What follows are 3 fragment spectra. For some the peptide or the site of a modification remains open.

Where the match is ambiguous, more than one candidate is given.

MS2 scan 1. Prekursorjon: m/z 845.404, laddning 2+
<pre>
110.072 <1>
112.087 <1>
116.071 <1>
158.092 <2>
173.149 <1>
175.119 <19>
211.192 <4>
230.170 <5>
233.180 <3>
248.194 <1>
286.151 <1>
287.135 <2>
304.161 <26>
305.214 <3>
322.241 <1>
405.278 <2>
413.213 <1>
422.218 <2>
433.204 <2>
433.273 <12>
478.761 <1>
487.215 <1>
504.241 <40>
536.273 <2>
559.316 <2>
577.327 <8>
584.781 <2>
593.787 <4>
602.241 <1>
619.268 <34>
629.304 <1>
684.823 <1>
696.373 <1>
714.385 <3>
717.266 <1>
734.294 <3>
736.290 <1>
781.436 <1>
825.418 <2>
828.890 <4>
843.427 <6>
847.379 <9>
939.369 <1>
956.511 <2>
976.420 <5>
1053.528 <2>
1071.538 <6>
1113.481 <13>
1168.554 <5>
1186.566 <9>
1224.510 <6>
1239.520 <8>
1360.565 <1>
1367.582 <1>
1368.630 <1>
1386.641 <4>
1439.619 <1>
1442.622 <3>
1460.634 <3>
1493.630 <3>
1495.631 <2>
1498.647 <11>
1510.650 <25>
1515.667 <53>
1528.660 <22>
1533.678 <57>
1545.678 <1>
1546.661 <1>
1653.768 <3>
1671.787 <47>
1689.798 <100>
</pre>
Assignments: no assignments
Candidate: unassigned

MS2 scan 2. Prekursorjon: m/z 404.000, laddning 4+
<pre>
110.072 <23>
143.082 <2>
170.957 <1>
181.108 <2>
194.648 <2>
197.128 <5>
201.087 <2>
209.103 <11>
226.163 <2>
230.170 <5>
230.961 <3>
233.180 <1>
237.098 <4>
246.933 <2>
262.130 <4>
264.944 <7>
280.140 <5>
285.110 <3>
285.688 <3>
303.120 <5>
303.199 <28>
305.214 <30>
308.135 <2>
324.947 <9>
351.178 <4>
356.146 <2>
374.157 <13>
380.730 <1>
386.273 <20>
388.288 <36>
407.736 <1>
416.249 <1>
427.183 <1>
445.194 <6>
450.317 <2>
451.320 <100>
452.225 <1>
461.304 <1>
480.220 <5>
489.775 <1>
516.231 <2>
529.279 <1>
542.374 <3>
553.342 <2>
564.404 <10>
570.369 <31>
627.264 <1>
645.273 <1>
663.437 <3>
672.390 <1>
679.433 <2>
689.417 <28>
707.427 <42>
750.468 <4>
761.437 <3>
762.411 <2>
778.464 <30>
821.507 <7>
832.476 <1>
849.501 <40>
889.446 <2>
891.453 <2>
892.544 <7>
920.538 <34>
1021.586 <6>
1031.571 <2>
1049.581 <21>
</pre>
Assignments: 451.320 y1, 707.427 b3, 849.501 b5, 920.538 b6, 570.369 b2, 305.214 whole tag, 778.464 b4, 689.417 b3-H2O, 110.072 imm(H), 1049.581 b7, 209.103 internal HA, 564.404 y2, 821.507 a5, 892.544 a6, 1021.586 a7, 280.140 internal HAA, 750.468 a4, 351.178 internal HAAA, 542.374 a2, 285.688 b2++, 761.437 b4-NH3, 181.108 internal HA-CO, 201.087 internal AE, 226.163 y1++, 679.433 a3, 143.082 internal AA, 553.342 b2-NH3, 1031.571 b7-H2O, 416.249 b5-H2O++, 832.476 b5-NH3, 380.730 b4-H2O++
Candidate: K[+304.2071]HHAAAEIK[+304.2071] (90%)

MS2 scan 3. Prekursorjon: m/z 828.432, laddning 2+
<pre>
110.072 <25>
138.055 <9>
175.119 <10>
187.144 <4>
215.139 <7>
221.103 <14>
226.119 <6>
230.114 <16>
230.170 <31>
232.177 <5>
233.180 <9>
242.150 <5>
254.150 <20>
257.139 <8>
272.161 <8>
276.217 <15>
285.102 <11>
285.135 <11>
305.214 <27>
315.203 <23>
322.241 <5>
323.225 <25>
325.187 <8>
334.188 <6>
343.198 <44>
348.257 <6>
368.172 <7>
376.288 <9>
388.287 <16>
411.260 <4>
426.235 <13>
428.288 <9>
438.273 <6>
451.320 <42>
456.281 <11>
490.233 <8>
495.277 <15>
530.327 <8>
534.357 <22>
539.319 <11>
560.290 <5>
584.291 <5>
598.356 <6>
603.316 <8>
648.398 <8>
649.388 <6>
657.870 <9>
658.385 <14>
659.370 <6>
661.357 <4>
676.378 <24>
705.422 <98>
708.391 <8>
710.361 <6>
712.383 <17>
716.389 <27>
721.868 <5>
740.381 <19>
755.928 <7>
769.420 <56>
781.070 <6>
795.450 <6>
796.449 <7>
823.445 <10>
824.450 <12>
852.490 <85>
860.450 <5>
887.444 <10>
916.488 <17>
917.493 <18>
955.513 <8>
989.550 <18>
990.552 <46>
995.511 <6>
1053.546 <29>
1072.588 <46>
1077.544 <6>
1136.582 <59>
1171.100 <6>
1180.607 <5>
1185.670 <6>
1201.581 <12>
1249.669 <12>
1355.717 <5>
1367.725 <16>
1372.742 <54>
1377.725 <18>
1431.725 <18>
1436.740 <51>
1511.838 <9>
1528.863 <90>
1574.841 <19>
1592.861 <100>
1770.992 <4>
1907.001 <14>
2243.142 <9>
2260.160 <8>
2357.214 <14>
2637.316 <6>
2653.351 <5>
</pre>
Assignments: 1136.582 y7-CH4SO, 343.198 b4, 451.320 y1, 1053.546 y6, 305.214 whole tag, 110.072 imm(H), 676.378 b7-CH4SO, 315.203 a4, 254.150 b3-H2O, 740.381 b7, 917.493 y5 isotope, 1377.725 y10-CH4SO, 916.488 y5, 712.383 a7, 1249.669 y8-CH4SO, 456.281 b5, 539.319 b6-CH4SO, 428.288 a5, 603.316 b6, 272.161 b3, 325.187 b4-H2O, 215.139 b2, 438.273 b5-H2O, 187.144 a2
Candidate: LTGAIM[+15.9949]HYGNMK[+304.2071] (65%); or LTGAIMHYGNM[+15.9949]K[+304.2071] (20%)

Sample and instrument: organism=Python bivittatus. Protease: trypsin. Measurements were performed with Q Exactive HF-X as the instrument. Fragment m/z values are singly charged equivalents where a charge could be assigned, and as recorded otherwise.